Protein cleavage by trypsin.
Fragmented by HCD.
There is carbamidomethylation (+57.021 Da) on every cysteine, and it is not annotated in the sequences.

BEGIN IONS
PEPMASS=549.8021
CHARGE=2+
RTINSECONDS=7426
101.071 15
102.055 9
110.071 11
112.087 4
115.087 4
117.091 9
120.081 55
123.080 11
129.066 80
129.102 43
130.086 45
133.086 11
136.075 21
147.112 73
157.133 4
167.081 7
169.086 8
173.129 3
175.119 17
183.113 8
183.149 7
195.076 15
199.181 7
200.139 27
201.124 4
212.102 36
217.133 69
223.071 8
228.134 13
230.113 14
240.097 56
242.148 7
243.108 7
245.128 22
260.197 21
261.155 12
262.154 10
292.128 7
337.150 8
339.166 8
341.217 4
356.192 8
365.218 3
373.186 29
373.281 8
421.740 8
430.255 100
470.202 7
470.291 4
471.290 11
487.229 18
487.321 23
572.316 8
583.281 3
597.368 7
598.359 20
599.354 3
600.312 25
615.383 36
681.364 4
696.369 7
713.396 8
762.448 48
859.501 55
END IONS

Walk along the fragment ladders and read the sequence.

From precursor m/z 549.8021 and charge 2+, the neutral mass comes to 1097.590 Da.

The y series goes from the C-terminus, and its starting value is water plus a proton (19.018):
y1 147.112: +128.094 = K
y2 260.197: +113.085 = L/I
y3 373.281: +113.084 = L/I
y4 487.321: +114.040 = N
y5 615.383: +128.062 = Q
y6 762.448: +147.065 = F
y7 859.501: +97.053 = P
MH+ minus the last y ion: 239.10 = a gap, not read here

b ladder from the N-terminus, baseline proton = 1.007:
b? 240.097: +239.090 = a gap, not read here
b? 337.150: +97.053 = P

Putting the steps together: {239.090}PFQNLLK. This is not a full sequence. I and L are not distinguished.

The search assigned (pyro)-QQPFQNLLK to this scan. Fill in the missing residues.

- (pyro)-QQ: calculated 239.091, observed 239.090
The whole peptide comes to 1097.587 Da, against 1097.590 measured.

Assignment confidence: near certain, 99%
Assigned peaks:
* 147.11 = y1
* 260.20 = y2
* 373.28 = y3
* 487.32 = y4
* 615.38 = y5
* 762.45 = y6
* 859.50 = y7
* 430.26 = y7^2+
* 240.10 = b2
* 337.15 = b3
* 129.10 = y1-18
* 130.09 = y1-17
* 598.36 = y5-17
* 421.74 = y7-17^2+
* 223.07 = b2-17
* 212.10 = a2
* 200.14 = int. NL-28
* 217.13 = int. PF-28
* 228.13 = int. NL
* 243.11 = int. QN
* 245.13 = int. PF
* 341.22 = int. NLL
* 356.19 = int. QNL
* 373.19 = int. QPF
* 487.23 = int. PFQN
* 600.31 = int. PFQNL
* 713.40 = int. PFQNLL
* 101.07 = immonium Q
* 120.08 = immonium F